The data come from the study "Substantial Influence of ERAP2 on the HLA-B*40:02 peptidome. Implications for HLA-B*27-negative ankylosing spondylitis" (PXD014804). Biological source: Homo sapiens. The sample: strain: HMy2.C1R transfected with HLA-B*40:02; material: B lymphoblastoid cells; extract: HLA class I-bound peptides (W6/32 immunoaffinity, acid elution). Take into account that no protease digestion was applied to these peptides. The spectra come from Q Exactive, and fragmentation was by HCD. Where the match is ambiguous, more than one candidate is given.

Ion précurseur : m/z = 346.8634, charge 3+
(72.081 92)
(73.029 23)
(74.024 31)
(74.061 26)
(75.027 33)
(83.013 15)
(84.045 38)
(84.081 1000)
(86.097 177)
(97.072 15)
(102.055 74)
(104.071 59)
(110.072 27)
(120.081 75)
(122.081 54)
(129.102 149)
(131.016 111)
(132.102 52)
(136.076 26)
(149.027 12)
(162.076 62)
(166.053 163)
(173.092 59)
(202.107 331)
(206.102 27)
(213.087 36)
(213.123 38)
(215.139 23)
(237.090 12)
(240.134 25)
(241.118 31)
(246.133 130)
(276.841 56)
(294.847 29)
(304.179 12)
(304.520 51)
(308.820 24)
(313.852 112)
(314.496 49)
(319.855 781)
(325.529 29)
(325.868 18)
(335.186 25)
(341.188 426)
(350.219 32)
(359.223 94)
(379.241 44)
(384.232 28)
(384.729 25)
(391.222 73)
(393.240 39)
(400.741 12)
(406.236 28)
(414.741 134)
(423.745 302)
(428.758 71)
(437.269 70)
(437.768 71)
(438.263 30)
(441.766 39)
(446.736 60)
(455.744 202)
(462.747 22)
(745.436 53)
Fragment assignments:
84.045	immonium E-H2O
84.081	immonium K-NH3
86.097	immonium L/I
102.055	immonium E
120.081	immonium F
166.053	y1
173.092	y2-CH4SO
237.090	y2
240.134	b2-H2O
241.118	b2-NH3
325.529	precursor-CH4SO+++
341.188	precursor-NH3+++
359.223	y6-CH4SO++
391.222	y6++
393.240	b6-NH3++
423.745	y7-CH4SO++
428.758	b7-NH3++
437.269	b7++
437.768	b7++ 13C
446.736	y7-H2O++
455.744	y7++
Call: KEIRKFAM[Oxidation]
Probability correct: 99%
Matched intensity: 51% | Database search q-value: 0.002 | From protein: Large ribosomal subunit protein eL31 (RPL31, P62899) | Taxon: Homo sapiens | Observed mass: 1037.568 Da | Order not fixed by the main ion series: I3-F6